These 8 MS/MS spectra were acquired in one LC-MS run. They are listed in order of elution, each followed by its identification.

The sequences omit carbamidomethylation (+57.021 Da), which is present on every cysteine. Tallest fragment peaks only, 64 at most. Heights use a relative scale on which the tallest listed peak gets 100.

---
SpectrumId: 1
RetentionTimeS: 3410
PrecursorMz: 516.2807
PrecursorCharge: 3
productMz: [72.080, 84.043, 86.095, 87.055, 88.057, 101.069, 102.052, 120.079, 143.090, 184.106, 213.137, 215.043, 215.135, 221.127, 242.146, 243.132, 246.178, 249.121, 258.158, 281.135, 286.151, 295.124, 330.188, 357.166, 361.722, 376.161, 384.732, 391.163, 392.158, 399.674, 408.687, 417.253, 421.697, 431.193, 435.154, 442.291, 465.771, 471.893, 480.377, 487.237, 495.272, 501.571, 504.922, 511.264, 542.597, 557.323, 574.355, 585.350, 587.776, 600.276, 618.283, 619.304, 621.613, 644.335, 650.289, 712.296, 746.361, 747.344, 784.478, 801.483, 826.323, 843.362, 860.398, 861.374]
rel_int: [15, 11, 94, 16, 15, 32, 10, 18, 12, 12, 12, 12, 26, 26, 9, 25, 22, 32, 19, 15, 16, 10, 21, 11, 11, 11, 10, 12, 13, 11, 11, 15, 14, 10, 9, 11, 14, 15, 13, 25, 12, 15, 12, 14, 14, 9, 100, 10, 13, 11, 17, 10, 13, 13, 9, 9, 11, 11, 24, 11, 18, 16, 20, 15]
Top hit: IENFNQNIGALSVK
Match confidence: high
Mods: none
Theoretical neutral mass: 1545.8151 Da
Error: +3.3 ppm
Intensity explained: 44%
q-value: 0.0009
Ion assignments:
m/z 72.080: imm. V
m/z 84.043: imm. E-18
m/z 86.095: imm. L/I
m/z 87.055: imm. N
m/z 101.069: imm. Q
m/z 120.079: imm. F
m/z 215.135: a2
m/z 243.132: b2
m/z 246.178: y2
m/z 376.161: int NFN
m/z 391.163: int ENF
m/z 557.323: y6-17
m/z 574.355: y6
m/z 600.276: b5-18
m/z 618.283: b5
m/z 644.335: y12-17^2
m/z 746.361: b6
m/z 801.483: y8
m/z 843.362: b7-17
m/z 860.398: b7

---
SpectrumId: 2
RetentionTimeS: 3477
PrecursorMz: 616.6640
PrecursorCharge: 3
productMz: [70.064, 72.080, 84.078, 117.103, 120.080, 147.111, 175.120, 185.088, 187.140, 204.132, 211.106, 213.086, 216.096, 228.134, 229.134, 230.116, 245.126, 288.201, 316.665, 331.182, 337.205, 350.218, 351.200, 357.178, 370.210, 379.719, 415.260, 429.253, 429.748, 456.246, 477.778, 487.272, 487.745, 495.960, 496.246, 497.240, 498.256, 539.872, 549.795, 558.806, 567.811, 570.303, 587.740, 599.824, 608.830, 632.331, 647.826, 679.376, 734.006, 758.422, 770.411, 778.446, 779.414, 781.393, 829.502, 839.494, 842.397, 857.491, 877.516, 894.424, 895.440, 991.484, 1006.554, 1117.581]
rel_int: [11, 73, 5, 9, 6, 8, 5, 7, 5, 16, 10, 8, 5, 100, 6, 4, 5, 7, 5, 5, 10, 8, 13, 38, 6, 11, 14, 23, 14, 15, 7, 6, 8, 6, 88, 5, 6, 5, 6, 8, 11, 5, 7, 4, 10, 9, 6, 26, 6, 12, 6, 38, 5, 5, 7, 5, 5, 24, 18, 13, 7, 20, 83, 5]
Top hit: VLHHTIGVPDFSQELR
Match confidence: very high
Mods: none
Theoretical neutral mass: 1846.9690 Da
Error: +0.6 ppm
Intensity explained: 38%
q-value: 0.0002
Ion assignments:
m/z 70.064: imm. P
m/z 72.080: imm. V
m/z 120.080: imm. F
m/z 175.120: y1
m/z 288.201: y2
m/z 350.218: b3
m/z 379.719: b7^2
m/z 429.253: b8^2
m/z 477.778: b9^2
m/z 487.272: b4
m/z 496.246: y8^2
m/z 599.824: b11-18^2
m/z 608.830: b11^2
m/z 632.331: y5
m/z 758.422: b7
m/z 779.414: y6
m/z 829.502: a8
m/z 839.494: b8-18
m/z 857.491: b8
m/z 894.424: y7
m/z 991.484: y8
Likely co-fragmented peptide: VQEVVSQIFGK, charge 2, m/z 617.35; its peaks: y1 147.111, y2 204.132, b2 228.134, y3 351.200, b3 357.178, b4 456.246, y6 679.376, y7 778.446, y8 877.516, y9 1006.554

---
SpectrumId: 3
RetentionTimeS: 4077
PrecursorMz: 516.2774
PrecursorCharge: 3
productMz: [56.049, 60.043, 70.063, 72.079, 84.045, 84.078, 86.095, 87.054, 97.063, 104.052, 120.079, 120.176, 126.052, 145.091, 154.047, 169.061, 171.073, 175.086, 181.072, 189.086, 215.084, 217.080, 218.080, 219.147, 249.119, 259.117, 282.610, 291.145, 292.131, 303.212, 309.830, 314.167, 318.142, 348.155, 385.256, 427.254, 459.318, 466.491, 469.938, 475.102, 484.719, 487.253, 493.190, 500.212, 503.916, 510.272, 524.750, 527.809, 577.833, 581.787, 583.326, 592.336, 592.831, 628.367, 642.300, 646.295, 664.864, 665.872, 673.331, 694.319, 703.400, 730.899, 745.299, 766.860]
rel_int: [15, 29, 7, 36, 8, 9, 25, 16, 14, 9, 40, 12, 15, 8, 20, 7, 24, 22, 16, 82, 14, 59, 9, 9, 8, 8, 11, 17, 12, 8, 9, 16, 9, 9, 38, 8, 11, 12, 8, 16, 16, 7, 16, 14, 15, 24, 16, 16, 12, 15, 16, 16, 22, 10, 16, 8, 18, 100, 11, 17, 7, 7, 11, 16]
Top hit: SEFEAILEKDPLR
Match confidence: high
Mods: none
Theoretical neutral mass: 1545.8039 Da
Error: +4.2 ppm
Intensity explained: 47%
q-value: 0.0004
Ion assignments:
m/z 60.043: imm. S
m/z 70.063: imm. P
m/z 84.045: imm. E-18
m/z 86.095: imm. L/I
m/z 120.079: imm. F
m/z 189.086: a2
m/z 217.080: b2
m/z 314.167: int EAI
m/z 348.155: int FEA
m/z 385.256: y3
m/z 427.254: int EAIL
m/z 493.190: b4
m/z 510.272: p-18^3
m/z 527.809: y9^2
m/z 581.787: b10^2
m/z 583.326: y10-18^2
m/z 592.336: y10^2
m/z 628.367: y5
m/z 665.872: y11^2

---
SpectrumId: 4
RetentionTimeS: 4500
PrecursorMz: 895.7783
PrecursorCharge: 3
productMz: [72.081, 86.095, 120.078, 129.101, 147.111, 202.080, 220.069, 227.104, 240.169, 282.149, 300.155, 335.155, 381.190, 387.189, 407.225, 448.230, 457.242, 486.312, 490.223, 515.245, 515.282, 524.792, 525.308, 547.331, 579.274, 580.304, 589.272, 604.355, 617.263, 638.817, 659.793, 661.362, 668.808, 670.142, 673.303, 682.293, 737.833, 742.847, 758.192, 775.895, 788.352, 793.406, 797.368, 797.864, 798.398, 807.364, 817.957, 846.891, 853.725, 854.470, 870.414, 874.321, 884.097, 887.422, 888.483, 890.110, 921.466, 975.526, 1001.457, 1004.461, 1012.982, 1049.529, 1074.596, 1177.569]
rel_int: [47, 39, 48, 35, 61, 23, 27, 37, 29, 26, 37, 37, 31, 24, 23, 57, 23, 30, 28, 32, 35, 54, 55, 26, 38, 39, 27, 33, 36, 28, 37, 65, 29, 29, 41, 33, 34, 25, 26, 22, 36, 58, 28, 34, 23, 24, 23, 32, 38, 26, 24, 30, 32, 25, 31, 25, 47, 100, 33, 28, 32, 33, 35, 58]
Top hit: EGSLKPEDYEGGTFTVSNLGGPFGVK
Match confidence: high
Mods: none
Theoretical neutral mass: 2684.2970 Da
Error: +6.0 ppm
Intensity explained: 38%
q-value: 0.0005
Ion assignments:
m/z 72.081: imm. V
m/z 86.095: imm. L/I
m/z 120.078: imm. F
m/z 129.101: y1-18
m/z 147.111: y1
m/z 387.189: b4
m/z 515.282: b5
m/z 547.331: y5
m/z 604.355: y6
m/z 661.362: y7
m/z 673.303: b13-18^2
m/z 682.293: b13^2
m/z 797.368: b15-18^2
m/z 797.864: b15-17^2
m/z 846.891: b16-18^2
m/z 888.483: y9
m/z 890.110: p-17^3
m/z 975.526: y10
m/z 1001.457: b9-18
m/z 1004.461: b19-17^2
m/z 1012.982: b19^2
m/z 1074.596: y11

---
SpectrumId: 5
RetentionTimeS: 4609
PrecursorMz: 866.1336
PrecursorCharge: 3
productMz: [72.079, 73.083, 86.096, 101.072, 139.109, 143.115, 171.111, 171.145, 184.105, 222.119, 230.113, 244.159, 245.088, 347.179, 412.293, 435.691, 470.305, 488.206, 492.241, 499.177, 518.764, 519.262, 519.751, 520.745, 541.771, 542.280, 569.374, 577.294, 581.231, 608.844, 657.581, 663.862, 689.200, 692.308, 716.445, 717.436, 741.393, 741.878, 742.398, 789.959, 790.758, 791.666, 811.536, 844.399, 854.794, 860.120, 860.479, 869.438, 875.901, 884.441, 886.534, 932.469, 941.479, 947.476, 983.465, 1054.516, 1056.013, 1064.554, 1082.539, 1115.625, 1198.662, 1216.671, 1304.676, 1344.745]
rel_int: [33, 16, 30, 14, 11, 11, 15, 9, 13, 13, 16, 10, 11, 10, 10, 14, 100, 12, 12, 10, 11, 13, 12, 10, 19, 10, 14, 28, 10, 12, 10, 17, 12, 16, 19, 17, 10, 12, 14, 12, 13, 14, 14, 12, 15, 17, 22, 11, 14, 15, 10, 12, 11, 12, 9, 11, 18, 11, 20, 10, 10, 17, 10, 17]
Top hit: QYHNVNINVAVQTDNGLFVPVVR
Match confidence: high
Mods: none
Theoretical neutral mass: 2595.3558 Da
Error: +8.9 ppm
Intensity explained: 50%
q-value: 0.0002
Ion assignments:
m/z 72.079: imm. V
m/z 86.096: imm. L/I
m/z 101.072: a1
m/z 230.113: int QT
m/z 470.305: y4
m/z 492.241: b8^2
m/z 541.771: b9^2
m/z 569.374: y5
m/z 577.294: b10^2
m/z 608.844: y11^2
m/z 663.862: y12-18^2
m/z 716.445: y6
m/z 741.393: b13^2
m/z 860.120: p-18^3
m/z 869.438: b7
m/z 875.901: b16-17^2
m/z 884.441: b16^2
m/z 886.534: y8
m/z 932.469: b17-17^2
m/z 983.465: b8
m/z 1082.539: b9
m/z 1115.625: y10
m/z 1198.662: y11-18
m/z 1216.671: y11
m/z 1344.745: y12

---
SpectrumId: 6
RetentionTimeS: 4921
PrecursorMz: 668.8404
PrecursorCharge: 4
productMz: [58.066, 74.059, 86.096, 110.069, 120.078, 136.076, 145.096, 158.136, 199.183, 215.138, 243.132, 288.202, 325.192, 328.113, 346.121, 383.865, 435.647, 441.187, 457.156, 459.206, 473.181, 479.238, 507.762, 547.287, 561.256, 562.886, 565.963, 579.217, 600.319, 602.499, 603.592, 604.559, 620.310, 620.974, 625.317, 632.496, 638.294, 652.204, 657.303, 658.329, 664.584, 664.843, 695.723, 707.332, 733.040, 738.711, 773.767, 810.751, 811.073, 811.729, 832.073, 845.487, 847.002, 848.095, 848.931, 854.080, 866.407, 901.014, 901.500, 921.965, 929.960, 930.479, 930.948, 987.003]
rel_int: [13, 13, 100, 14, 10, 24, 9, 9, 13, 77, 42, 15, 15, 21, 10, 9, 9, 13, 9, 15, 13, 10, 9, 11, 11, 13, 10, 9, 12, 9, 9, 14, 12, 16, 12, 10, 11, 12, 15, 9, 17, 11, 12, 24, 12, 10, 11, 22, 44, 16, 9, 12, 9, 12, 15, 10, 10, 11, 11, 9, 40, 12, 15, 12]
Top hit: LEDTELIYGILVDKDMSHPQMPK
Match confidence: high
Mods: none
Theoretical neutral mass: 2671.3237 Da
Error: +3.3 ppm
Intensity explained: 44%
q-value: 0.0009
Ion assignments:
m/z 74.059: y1^2
m/z 86.096: imm. L/I
m/z 110.069: imm. H
m/z 136.076: imm. Y
m/z 215.138: a2
m/z 243.132: b2
m/z 328.113: int EDT-18
m/z 346.121: int EDT
m/z 459.206: b4
m/z 565.963: y15^3
m/z 600.319: y5
m/z 620.310: y16^3
m/z 657.303: y11^2
m/z 664.584: p-17^4
m/z 738.711: y19^3
m/z 810.751: y21^3
m/z 929.960: y16^2

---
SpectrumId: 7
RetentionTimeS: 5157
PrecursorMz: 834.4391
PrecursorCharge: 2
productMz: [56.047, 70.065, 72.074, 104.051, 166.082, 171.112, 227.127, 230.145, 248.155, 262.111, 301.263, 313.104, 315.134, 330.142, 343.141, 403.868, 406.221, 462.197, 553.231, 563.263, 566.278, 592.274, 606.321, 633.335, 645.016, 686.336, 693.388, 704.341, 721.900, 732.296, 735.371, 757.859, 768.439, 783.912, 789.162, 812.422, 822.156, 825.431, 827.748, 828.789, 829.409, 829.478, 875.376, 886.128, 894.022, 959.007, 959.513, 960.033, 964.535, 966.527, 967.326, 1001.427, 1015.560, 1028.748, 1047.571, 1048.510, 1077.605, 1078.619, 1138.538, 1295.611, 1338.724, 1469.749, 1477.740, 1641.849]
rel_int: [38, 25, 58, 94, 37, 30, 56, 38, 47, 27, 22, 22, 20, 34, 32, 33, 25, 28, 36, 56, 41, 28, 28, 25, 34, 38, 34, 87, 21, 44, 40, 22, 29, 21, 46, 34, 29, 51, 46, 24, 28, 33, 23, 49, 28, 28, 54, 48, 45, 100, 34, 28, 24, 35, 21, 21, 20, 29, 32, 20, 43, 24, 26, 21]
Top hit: TPMGGFLGTLSSLSATK
Match confidence: high
Mods: none
Theoretical neutral mass: 1666.8600 Da
Error: +2.2 ppm
Intensity explained: 27%
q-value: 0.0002
Ion assignments:
m/z 70.065: imm. P
m/z 104.051: imm. M
m/z 171.112: a2
m/z 230.145: y2-18
m/z 330.142: b3
m/z 343.141: int PMGG
m/z 686.336: b7-18
m/z 693.388: y7
m/z 704.341: b7
m/z 783.912: y16^2
m/z 825.431: p-18^2
m/z 964.535: y10
m/z 1077.605: y11
m/z 1338.724: y14
m/z 1469.749: y15

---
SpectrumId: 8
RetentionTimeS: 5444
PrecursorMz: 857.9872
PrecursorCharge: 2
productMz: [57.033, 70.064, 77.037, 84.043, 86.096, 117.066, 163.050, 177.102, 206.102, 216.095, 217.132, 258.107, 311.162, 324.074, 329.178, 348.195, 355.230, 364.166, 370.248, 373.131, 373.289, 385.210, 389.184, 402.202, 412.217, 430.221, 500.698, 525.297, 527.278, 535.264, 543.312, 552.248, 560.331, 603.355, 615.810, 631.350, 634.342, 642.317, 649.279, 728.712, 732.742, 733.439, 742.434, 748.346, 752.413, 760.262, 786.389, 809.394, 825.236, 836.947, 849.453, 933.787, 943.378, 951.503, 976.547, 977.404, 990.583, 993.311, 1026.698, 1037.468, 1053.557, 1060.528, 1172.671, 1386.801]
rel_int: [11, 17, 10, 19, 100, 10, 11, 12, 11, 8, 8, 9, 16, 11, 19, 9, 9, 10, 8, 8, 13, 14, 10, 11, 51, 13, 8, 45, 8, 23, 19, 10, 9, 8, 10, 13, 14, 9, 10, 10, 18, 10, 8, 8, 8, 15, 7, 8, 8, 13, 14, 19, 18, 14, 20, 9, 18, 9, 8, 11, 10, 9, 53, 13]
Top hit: TNLTLPVPAFTVISGGK
Match confidence: high
Mods: none
Theoretical neutral mass: 1713.9665 Da
Error: -3.9 ppm
Intensity explained: 38%
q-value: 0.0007
Ion assignments:
m/z 70.064: imm. P
m/z 86.096: imm. L/I
m/z 216.095: b2
m/z 329.178: b3
m/z 412.217: b4-18
m/z 430.221: b4
m/z 525.297: b5-18
m/z 543.312: b5
m/z 560.331: y6
m/z 976.547: y10
m/z 1172.671: y12
m/z 1386.801: y14

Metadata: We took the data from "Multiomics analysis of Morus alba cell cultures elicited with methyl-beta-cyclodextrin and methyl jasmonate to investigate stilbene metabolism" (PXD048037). Sample origin: Morus alba. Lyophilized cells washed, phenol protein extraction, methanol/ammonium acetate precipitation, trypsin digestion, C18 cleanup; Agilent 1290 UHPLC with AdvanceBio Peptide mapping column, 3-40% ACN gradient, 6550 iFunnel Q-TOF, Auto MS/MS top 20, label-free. Conditions of this sample: material: suspension culture cells; extract: total protein, phenol extraction, tryptic digest; time: 72 h. Digestion: trypsin. Acquisition: CID on 6550 iFunnel Q-TOF LC/MS.